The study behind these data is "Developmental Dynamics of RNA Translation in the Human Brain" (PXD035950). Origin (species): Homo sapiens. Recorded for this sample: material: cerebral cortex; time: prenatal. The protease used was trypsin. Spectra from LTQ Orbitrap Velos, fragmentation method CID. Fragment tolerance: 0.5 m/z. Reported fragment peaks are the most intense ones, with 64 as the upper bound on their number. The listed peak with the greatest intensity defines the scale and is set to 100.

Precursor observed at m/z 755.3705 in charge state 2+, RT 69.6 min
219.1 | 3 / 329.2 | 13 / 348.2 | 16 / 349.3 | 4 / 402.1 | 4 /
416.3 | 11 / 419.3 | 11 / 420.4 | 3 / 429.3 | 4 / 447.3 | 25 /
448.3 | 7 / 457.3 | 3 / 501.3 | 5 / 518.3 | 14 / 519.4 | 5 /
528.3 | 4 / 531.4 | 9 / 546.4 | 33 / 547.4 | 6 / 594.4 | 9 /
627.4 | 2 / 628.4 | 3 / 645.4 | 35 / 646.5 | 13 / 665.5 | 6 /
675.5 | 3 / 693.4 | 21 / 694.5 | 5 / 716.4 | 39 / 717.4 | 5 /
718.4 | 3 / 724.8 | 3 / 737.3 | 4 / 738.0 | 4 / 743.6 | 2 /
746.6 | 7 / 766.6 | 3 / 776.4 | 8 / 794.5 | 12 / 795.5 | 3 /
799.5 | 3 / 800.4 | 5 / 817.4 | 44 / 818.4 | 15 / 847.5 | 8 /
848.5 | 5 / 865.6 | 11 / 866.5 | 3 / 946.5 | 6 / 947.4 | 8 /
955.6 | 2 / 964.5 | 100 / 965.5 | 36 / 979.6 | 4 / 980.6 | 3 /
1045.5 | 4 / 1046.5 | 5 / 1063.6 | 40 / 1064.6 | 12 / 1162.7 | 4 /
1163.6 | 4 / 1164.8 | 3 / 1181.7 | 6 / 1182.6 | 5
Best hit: FAEVVFTANDSGPR, high, 99%
Modifications: none
Chemical formula: C67H100N18O22
Theoretical neutral mass: 1508.7260 Da
Intensity explained: 91%
Specificity: one end was not made by the enzyme
Stretches of unproven order: F1-A2, G12-R14
Peak annotations:
219.1	b2
329.2	y3
348.2	b3
416.3	y4
419.3	a4
429.3	b4-H2O
447.3	b4
448.3	b4 M+1
518.3	a5
528.3	b5-H2O
531.4	y5
546.4	b5
547.4	b5 M+1
627.4	y6-H2O
628.4	y6-NH3
645.4	y6
665.5	a6
675.5	b6-H2O
693.4	b6
694.5	b6 M+1
716.4	y7
717.4	y7 M+1
746.6	p-H2O++
776.4	b7-H2O
794.5	b7
795.5	b7 M+1
799.5	y8-H2O
800.4	y8-NH3
817.4	y8
818.4	y8 M+1
847.5	b8-H2O
848.5	b8-H2O M+1
865.6	b8
866.5	b8 M+1
946.5	y9-H2O
947.4	y9-NH3
964.5	y9
965.5	y9 M+1
979.6	b9
980.6	b9 M+1
1045.5	y10-H2O
1046.5	y10-NH3
1063.6	y10
1064.6	y10 M+1
1162.7	y11
1163.6	b11-H2O
1164.8	b11-H2O M+1
1181.7	b11
1182.6	b11 M+1